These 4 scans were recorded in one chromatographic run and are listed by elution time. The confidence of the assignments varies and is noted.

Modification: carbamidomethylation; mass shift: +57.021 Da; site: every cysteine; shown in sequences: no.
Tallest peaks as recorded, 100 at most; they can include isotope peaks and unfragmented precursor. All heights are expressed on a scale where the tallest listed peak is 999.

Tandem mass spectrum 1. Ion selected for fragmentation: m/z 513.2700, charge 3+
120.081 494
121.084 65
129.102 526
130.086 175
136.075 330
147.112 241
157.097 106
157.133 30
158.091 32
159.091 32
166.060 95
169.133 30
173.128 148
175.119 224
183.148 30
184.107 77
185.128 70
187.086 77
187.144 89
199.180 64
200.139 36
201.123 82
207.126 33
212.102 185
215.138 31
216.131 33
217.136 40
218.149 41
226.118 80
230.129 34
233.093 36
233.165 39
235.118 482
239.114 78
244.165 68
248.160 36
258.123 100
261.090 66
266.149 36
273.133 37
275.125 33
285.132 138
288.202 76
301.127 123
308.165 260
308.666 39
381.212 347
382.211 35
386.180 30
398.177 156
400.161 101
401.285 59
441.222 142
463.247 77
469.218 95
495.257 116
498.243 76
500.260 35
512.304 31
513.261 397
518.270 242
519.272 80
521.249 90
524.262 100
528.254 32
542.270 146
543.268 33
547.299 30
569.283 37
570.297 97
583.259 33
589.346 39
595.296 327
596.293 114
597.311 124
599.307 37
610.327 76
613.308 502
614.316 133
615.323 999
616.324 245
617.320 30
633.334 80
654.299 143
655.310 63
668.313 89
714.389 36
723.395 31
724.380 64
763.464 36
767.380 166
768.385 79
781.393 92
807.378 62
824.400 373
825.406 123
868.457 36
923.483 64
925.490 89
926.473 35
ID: [+43.0058]-LFHTAPNVPHYAK
How sure: probable, 90%
Monoisotopic mass: 1536.7837 Da; Explained intensity: 64%; Species: Homo sapiens; Order not shown by the fragments: F2-H3, P6-N7
Fragment ions: 120.081 (F immonium) | 121.084 (F immonium M+1) | 129.102 (a1) | 130.086 (y1-NH3) | 136.075 (Y immonium) | 147.112 (y1) | 157.097 (b1) | 184.107 (internal-PN-CO) | 200.139 (y2-H2O) | 201.123 (y2-NH3) | 207.126 (internal-PH-CO) | 212.102 (internal-PN) | 218.149 (y2) | 235.118 (internal-PH) | 239.114 (internal-HT) | 273.133 (internal-HY-CO) | 285.132 (internal-FH) | 301.127 (internal-HY) | 308.165 (y5++) | 308.666 (y5++ M+1) | 381.212 (y3) | 386.180 (internal-FHT) | 441.222 (b3) | 463.247 (y8++) | 469.218 (internal-PHYA) | 500.260 (y4-H2O) | 518.270 (y4) | 519.272 (y4 M+1) | 524.262 (b4-H2O) | 542.270 (b4) | 595.296 (b5-H2O) | 613.308 (b5) | 614.316 (b5 M+1) | 615.323 (y5) | 616.324 (y5 M+1) | 714.389 (y6) | 807.378 (b7-NH3) | 824.400 (b7) | 825.406 (b7 M+1) | 925.490 (y8)

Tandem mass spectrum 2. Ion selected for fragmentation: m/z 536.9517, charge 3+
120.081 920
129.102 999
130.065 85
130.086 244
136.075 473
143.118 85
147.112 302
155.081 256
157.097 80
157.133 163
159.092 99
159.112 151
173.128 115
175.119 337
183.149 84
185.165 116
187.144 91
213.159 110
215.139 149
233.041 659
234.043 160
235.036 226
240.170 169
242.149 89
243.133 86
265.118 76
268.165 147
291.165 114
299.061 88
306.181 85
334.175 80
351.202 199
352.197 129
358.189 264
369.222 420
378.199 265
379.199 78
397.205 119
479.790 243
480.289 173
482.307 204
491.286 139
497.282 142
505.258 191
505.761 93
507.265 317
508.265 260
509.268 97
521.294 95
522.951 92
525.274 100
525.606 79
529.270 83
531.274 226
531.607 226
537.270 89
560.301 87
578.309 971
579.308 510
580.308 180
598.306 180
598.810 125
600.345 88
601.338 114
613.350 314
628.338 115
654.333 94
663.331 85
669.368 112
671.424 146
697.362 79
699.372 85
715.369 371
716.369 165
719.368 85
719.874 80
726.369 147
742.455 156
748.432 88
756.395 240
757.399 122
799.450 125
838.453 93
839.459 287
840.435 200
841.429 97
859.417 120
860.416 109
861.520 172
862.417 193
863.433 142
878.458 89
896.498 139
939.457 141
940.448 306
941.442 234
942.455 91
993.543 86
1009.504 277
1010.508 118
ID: [+43.0058]-KLESVFFHSLSGSK
How sure: confident, 99%
Monoisotopic mass: 1607.8308 Da; Explained intensity: 42%; Species: Homo sapiens; Order not shown by the fragments: L2-E3, S4-V5, G12-S13
Fragment ions: 120.081 (F immonium) | 129.102 (y1-H2O) | 130.086 (y1-NH3) | 147.112 (y1) | 268.165 (b2-NH3) | 291.165 (y3) | 334.175 (internal-SVF) | 358.189 (y7++) | 378.199 (y4) | 379.199 (y4 M+1) | 397.205 (b3-NH3) | 491.286 (y5) | 505.258 (y9++) | 505.761 (y9++ M+1) | 507.265 (b8-H2O++) | 531.274 (precursor-NH3+++) | 531.607 (precursor-NH3+++ M+1) | 560.301 (y6-H2O) | 578.309 (y6) | 579.308 (y6 M+1) | 580.308 (y6 M+2) | 598.306 (y11++) | 598.810 (y11++ M+1) | 697.362 (y7-H2O) | 715.369 (y7) | 716.369 (y7 M+1) | 719.368 (y13++) | 719.874 (y13++ M+1) | 1009.504 (y9) | 1010.508 (y9 M+1)

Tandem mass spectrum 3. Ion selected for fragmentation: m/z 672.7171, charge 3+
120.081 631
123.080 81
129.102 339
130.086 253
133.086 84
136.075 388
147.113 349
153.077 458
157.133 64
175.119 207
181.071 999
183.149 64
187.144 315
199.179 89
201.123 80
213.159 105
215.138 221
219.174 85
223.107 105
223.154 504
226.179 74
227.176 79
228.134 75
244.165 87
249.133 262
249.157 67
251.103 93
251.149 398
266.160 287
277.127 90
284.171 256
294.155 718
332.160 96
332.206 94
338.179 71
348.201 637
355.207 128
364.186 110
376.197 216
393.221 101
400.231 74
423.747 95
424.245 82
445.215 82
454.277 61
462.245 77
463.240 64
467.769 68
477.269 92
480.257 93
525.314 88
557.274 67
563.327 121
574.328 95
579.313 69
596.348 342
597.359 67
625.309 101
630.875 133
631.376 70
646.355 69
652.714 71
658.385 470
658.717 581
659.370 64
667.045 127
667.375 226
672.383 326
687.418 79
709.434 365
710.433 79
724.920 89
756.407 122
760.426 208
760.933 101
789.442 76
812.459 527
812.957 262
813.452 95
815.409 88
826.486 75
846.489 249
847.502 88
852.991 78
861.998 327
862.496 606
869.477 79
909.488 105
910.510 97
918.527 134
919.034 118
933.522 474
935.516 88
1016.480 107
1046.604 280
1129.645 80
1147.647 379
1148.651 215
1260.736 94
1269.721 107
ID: [+43.0058]-HIVSYLLTLSHLAAVAHK
How sure: confident, 99%
Monoisotopic mass: 2015.1316 Da; Explained intensity: 69%; Species: Homo sapiens; Order not shown by the fragments: none
Fragment ions: 129.102 (y1-H2O) | 130.086 (y1-NH3) | 136.075 (Y immonium) | 147.113 (y1) | 153.077 (a1) | 181.071 (b1) | 187.144 (internal-LT-CO) | 199.179 (internal-LL-CO) | 201.123 (internal-LS) | 213.159 (internal-IV) | 215.138 (internal-LT) | 223.107 (internal-SY-CO) | 223.154 (internal-HL-CO) | 227.176 (internal-LL) | 251.103 (internal-SY) | 251.149 (internal-HL) | 266.160 (a2) | 284.171 (y2) | 294.155 (b2) | 338.179 (y3-NH3) | 355.207 (y3) | 364.186 (internal-SYL) | 393.221 (b3) | 423.747 (y8++) | 424.245 (y8++ M+1) | 454.277 (y4) | 462.245 (b4-H2O) | 477.269 (internal-SYLL) | 480.257 (b4) | 525.314 (y5) | 574.328 (y11++) | 579.313 (y6-NH3) | 596.348 (y6) | 625.309 (b5-H2O) | 630.875 (y12++) | 631.376 (y12++ M+1) | 667.045 (precursor-NH3+++) | 667.375 (precursor-NH3+++ M+1) | 687.418 (y13++) | 709.434 (y7) | 710.433 (y7 M+1) | 756.407 (b6) | 760.426 (y14-NH3++) | 760.933 (y14-NH3++ M+1) | 812.459 (y15++) | 812.957 (y15++ M+1) | 813.452 (y15++ M+2) | 846.489 (y8) | 852.991 (y16-H2O++) | 861.998 (y16++) | 862.496 (y16++ M+1) | 869.477 (b7) | 918.527 (y17++) | 919.034 (y17++ M+1) | 933.522 (y9) | 935.516 (b17++) | 1046.604 (y10) | 1129.645 (y11-H2O) | 1147.647 (y11) | 1148.651 (y11 M+1) | 1260.736 (y12)

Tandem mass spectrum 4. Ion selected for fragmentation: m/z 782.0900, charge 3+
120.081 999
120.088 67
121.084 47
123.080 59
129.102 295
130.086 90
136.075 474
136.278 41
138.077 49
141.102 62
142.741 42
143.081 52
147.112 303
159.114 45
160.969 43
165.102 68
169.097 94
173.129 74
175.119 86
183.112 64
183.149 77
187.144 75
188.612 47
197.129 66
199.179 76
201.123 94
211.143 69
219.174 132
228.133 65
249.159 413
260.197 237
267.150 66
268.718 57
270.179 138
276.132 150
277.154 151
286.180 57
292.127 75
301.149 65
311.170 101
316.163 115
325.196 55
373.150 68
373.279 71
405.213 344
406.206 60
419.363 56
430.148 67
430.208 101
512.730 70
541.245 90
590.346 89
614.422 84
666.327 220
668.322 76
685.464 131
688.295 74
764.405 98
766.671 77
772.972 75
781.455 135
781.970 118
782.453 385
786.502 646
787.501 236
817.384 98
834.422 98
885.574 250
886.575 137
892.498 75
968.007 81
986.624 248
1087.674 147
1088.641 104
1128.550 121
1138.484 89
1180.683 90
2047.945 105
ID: LYQFNPAFFQ[+0.9840]TTVTAQILLK
How sure: likely, 70%
Alternative assignments: LYQFNPAFFQTTVTAQILLK via the M+1 peak (unlikely, 30%)
The 1 Da shift has two readings: isotope or deamidation.
Species: Homo sapiens
Fragment ions, taking the likeliest candidate: 120.081 (F immonium) | 121.084 (F immonium M+1) | 129.102 (y1-H2O) | 130.086 (y1-NH3) | 136.075 (Y immonium) | 141.102 (internal-PA-CO) | 147.112 (y1) | 169.097 (internal-PA) | 173.129 (internal-TV-CO) | 183.112 (internal-TV-H2O) | 187.144 (y3++) | 201.123 (internal-TV) | 249.159 (a2) | 260.197 (y2) | 276.132 (internal-QF) | 277.154 (b2) | 292.127 (internal-YQ) | 301.149 (internal-TAQ) | 316.163 (internal-PAF) | 373.279 (y3) | 405.213 (b3) | 430.208 (internal-FNPA) | 614.422 (y5) | 666.327 (b5) | 685.464 (y6) | 786.502 (y7) | 787.501 (y7 M+1) | 817.384 (b7-NH3) | 834.422 (b7) | 885.574 (y8) | 886.575 (y8 M+1) | 986.624 (y9) | 1087.674 (y10) | 1128.550 (b9)

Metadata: Sample species: Homo sapiens. Sample details: run type: fraction series; strain: HEK293; material: cells; dose: 1 mg peptide; fraction: 06. The protease used was trypsin. These are HCD spectra.